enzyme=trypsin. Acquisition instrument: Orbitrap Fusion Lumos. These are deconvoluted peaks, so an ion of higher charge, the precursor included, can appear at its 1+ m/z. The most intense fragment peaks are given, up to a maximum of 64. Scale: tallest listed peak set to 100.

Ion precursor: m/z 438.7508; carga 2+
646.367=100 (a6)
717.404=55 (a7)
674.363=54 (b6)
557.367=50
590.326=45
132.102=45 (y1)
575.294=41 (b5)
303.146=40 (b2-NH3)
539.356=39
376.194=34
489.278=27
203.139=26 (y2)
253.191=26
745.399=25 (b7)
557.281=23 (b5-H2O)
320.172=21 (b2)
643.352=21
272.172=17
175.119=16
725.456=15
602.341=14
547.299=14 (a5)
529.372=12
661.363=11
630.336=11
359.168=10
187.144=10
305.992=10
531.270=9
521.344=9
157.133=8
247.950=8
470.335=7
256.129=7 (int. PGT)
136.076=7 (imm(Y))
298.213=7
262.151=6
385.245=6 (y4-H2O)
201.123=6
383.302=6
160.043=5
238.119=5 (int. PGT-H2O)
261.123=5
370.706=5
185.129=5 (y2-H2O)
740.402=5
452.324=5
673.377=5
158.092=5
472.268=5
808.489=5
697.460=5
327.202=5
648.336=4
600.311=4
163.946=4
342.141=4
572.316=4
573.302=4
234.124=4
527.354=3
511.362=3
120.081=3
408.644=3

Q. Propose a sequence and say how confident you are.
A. YRPGTVAL - probable, 95%

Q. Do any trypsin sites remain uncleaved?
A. No site was missed.

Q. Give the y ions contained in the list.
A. y1 and y2.